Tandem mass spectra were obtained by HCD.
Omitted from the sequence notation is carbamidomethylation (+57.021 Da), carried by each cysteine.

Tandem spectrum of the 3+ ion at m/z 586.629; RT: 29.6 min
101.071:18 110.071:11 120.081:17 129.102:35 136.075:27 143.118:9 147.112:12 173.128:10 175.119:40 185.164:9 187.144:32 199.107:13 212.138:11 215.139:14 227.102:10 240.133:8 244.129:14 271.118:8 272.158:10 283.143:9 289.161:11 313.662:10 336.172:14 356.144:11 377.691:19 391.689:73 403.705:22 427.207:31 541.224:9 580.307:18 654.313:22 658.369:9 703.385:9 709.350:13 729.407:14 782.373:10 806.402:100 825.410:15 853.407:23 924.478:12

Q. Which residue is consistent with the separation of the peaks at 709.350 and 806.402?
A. Here the gap is 97.052, a match for proline (P) with its residue mass of 97.053.

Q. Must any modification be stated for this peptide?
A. The answer is no.

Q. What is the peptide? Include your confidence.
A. RHCSLQAVPEEIYR (0.99)

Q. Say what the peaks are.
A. 101.071: imm. Q; 110.071: imm. H; 136.075: imm. Y; 175.119: y1; 199.107: internal PE-CO; 227.102: internal PE; 271.118: b4²⁺; 356.144: internal PEE; 391.689: b6²⁺; 403.705: y6²⁺; 427.207: b7²⁺; 541.224: b4; 580.307: y4; 654.313: b5; 709.350: y5; 782.373: b6; 806.402: y6; 825.410: a7; 853.407: b7

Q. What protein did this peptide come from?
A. Protein scribble homolog (SCRIB, Q14160), residues 20 to 33.

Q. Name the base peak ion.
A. For m/z 806.402, the assignment is y6: the last 6 residues (PEEIYR), charge 1+.